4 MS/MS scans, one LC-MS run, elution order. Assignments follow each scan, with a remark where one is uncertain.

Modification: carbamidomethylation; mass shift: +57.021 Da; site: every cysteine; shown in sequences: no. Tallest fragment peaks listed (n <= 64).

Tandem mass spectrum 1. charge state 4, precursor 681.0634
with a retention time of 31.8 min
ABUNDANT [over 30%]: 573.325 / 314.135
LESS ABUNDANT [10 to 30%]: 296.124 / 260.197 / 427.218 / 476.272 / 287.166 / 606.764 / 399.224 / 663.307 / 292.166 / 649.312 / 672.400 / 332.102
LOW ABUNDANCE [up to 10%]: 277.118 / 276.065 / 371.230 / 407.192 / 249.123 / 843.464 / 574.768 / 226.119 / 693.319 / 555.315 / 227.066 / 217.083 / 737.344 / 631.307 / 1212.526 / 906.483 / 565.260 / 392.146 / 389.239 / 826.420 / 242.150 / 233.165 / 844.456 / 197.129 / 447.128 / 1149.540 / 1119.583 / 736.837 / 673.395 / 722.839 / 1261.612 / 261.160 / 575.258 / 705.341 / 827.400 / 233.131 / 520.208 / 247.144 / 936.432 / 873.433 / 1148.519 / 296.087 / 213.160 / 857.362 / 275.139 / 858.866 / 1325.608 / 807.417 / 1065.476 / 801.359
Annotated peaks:
m/z 260.197: y2
m/z 389.239: y3
m/z 476.272: y4
m/z 573.325: y5
m/z 287.166: y5(2+)
m/z 672.400: y6
m/z 843.464: y8
m/z 292.166: b2
m/z 407.192: b3
m/z 565.260: b5
m/z 693.319: b6
m/z 936.432: b8
m/z 1065.476: b9
m/z 1212.526: b10
m/z 606.764: b10(2+)
m/z 1325.608: b11
m/z 663.307: b11(2+)
m/z 736.837: b12(2+)
m/z 801.359: b13(2+)
m/z 858.866: b14(2+)
m/z 371.230: y3-H2O
m/z 555.315: y5-H2O
m/z 826.420: y8-NH3
m/z 1148.519: y20-NH3(2+)
m/z 275.139: b2-NH3
m/z 1261.612: b11-CH4SO
m/z 197.129: int VP
m/z 217.083: int SE
m/z 233.165: int IF-CO
m/z 249.123: int FE-CO
m/z 261.160: int IF
m/z 276.065: int DC
m/z 277.118: int FE
m/z 296.124: int PSE-H2O
m/z 314.135: int PSE
m/z 332.102: int CGN
m/z 392.146: int FED
m/z 427.218: int PSEI
m/z 447.128: int DCGN
m/z 520.208: int KDEM[Oxidation]
m/z 737.344: b12(2+) iso1
Peptide: YKDSAQKDEM[Oxidation]IFEDCGNVPSEIK as its M+2 isotope [85%] / YKDSAQKDEM[Oxidation]IFEDCGN[Deamidated]VPSEIK as its M+1 isotope [10%]
Backbone bonds with an ion: 17 of 22 | Precursor neutral mass: 2720.224 Da (M+2 peak)

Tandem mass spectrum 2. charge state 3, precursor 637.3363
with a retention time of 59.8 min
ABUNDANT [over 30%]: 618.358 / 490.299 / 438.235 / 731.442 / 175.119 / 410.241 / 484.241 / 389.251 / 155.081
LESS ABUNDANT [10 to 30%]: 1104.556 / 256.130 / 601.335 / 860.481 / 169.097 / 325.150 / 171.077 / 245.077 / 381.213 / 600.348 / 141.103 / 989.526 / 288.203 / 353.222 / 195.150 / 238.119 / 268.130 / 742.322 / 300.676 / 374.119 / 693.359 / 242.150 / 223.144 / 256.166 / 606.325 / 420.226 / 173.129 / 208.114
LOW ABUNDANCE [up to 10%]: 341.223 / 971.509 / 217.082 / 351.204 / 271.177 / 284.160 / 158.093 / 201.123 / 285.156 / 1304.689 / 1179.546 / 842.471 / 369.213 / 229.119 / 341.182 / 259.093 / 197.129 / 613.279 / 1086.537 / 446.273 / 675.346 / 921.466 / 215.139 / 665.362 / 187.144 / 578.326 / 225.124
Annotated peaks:
m/z 175.119: y1
m/z 288.203: y2
m/z 389.251: y3
m/z 490.299: y4
m/z 618.358: y5
m/z 731.442: y6
m/z 860.481: y7
m/z 989.526: y8
m/z 1104.556: y9
m/z 155.081: b2
m/z 268.130: b3
m/z 325.150: b4
m/z 438.235: b5
m/z 606.325: b7
m/z 693.359: b8
m/z 921.466: b10
m/z 1179.546: b12
m/z 158.093: y1-NH3
m/z 271.177: y2-NH3
m/z 600.348: y5-H2O
m/z 601.335: y5-NH3
m/z 300.676: y5-H2O(2+)
m/z 842.471: y7-H2O
m/z 971.509: y8-H2O
m/z 1086.537: y9-H2O
m/z 420.226: b5-H2O
m/z 675.346: b8-H2O
m/z 410.241: a5
m/z 578.326: a7
m/z 665.362: a8
m/z 141.103: int PA-CO
m/z 169.097: int PA
m/z 171.077: int P[Oxidation]G
m/z 173.129: int SL-CO
m/z 187.144: int TL-CO
m/z 197.129: int TL-H2O
m/z 201.123: int SL
m/z 215.139: int TL
m/z 217.082: int DE-CO
m/z 229.119: int LD
m/z 238.119: int PAS-H2O
m/z 242.150: int LQ
m/z 245.077: int DE
m/z 256.130: int PAS
m/z 259.093: int EE
m/z 284.160: int P[Oxidation]GL
m/z 369.213: int LPAS
m/z 374.119: int DEE
m/z 381.213: int PP[Oxidation]GL
m/z 484.241: int PASLD
m/z 613.279: int PASLDE
Peptide: GPP[Oxidation]GLPASLDEELQTTLR [70%]
Precursor neutral mass: 1908.987 Da

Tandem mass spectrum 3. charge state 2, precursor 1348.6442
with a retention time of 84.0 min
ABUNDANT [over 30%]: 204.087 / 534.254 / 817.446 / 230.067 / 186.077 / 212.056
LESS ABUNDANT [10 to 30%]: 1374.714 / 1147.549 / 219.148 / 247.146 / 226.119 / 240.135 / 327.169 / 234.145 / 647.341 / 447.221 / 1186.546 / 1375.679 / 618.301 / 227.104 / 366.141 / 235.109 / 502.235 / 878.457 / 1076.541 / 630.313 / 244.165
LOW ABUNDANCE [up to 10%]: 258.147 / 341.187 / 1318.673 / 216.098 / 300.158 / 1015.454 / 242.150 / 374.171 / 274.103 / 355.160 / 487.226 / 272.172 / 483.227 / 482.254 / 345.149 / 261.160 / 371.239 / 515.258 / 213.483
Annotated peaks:
m/z 447.221: y4
m/z 534.254: y5
m/z 647.341: y6
m/z 817.446: y8
m/z 1076.541: y11
m/z 1147.549: y12
m/z 247.146: b2
m/z 258.147: y2-H2O
m/z 630.313: y6-NH3
m/z 219.148: a2
m/z 216.098: int AGS
m/z 242.150: int GLA
Peptide: FVSSSSGGYGSSFAGGLAGSDGLLSGNEK as its M+1 isotope [90%]
Backbone bonds with an ion: 7 of 28 | Precursor neutral mass: 2695.274 Da (M+1 peak)

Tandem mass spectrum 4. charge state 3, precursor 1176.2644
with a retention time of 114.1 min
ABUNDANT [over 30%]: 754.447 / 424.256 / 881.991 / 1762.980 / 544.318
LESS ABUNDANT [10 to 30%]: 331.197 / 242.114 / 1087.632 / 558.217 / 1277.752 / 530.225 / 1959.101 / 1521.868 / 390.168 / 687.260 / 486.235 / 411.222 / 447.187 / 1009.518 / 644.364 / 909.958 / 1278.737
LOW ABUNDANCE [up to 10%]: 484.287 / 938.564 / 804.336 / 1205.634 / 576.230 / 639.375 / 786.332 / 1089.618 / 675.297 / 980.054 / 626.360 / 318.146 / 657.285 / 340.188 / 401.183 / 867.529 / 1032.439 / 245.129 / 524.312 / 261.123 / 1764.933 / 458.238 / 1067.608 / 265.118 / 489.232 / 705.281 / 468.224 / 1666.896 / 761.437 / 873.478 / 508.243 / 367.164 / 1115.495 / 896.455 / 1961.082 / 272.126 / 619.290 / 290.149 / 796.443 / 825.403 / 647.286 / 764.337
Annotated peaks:
m/z 331.197: y3
m/z 754.447: y7
m/z 867.529: y8
m/z 938.564: y9
m/z 1067.608: y10
m/z 1277.752: y12
m/z 639.375: y12(2+)
m/z 1521.868: y14
m/z 761.437: y14(2+)
m/z 1762.980: y17
m/z 881.991: y17(2+)
m/z 1959.101: y19
m/z 980.054: y19(2+)
m/z 576.230: b5
m/z 705.281: b6
m/z 804.336: b7
m/z 1032.439: b9
m/z 796.443: y15-NH3(2+)
m/z 873.478: y17-NH3(2+)
m/z 558.217: b5-H2O
m/z 687.260: b6-H2O
m/z 786.332: b7-H2O
m/z 1115.495: b10-H2O
m/z 242.114: int PGS
m/z 245.129: int PF
m/z 261.123: int PY
m/z 265.118: int TY
m/z 272.126: int DGV
m/z 318.146: int GPY
m/z 340.188: int PLE
m/z 390.168: int PYE
m/z 411.222: int PLEA
m/z 424.256: int PPTK
m/z 447.187: int EGPY
m/z 486.235: int PGSPF
m/z 489.232: int PYEV
m/z 524.312: int PLEAL
Peptide: EEGPYEVEVTYDGVPVPGSPFPLEALPPTKPSK as its M+1 isotope [90%]
Backbone bonds with an ion: 13 of 32 | Precursor neutral mass: 3525.771 Da (M+1 peak)

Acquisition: Taxonomy: Felis catus. Sample conditions: material: brain tissue; health: healthy. The proteins underwent trypsin digestion. Mass spectrometer: Q Exactive HF. Fragmentation method: HCD.